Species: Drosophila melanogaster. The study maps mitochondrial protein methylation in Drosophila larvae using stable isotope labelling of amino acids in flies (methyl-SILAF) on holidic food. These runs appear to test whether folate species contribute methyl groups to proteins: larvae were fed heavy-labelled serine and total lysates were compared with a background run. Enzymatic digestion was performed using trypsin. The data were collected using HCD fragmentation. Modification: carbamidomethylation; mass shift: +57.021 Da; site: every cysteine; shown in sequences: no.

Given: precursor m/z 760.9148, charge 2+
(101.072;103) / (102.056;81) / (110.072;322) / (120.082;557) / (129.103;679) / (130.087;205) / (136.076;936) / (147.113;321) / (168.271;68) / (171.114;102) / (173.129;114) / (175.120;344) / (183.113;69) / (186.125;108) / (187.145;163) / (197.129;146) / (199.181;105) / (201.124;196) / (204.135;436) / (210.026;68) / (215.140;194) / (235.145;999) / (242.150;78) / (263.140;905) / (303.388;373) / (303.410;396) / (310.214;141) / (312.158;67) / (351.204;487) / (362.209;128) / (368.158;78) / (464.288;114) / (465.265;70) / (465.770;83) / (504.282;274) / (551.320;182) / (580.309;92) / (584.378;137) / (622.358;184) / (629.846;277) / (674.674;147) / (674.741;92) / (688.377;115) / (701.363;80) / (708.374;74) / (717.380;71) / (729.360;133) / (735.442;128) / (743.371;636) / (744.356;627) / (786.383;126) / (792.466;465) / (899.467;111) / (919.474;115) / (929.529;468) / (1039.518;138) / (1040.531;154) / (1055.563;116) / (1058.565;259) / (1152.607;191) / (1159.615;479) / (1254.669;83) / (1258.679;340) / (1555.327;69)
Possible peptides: {"YVVTEHGIASLFGK": "99%"}
Elemental formula: C71H109N17O20 | Precursor mass error: +7.6 ppm | Share of listed intensity explained: 68% | Bonds covered: 12 of 13 | Protein match: GM14349p (anon-WO0153538.36, Q9VAC1) | Protein positions: 428-441 | Termini: one end was not made by the enzyme | Order taken from the database: Y1-V2
Peak annotations:
imm E	102.06
imm H	110.07
imm F	120.08
y1-H2O+	129.10
y1-NH3+	130.09
imm Y	136.08
y1+	147.11
internal GI	171.11
internal VT-CO	173.13
internal VT-H2O	183.11
y2-H2O+	186.13
internal VT	201.12
y2+	204.14
a2+	235.15
internal GIA	242.15
b2+	263.14
y3+	351.20
b3+	362.21
internal TEH	368.16
y4+	464.29
y9++	465.27
y5+	551.32
y11++	580.31
y6+	622.36
y12++	629.85
a6+	701.36
b6+	729.36
y7+	735.44
b7+	786.38
y8+	792.47
b8+	899.47
y9+	929.53
b10-H2O+	1039.52
y10+	1058.57
b11-H2O+	1152.61
y11+	1159.62
y12+	1258.68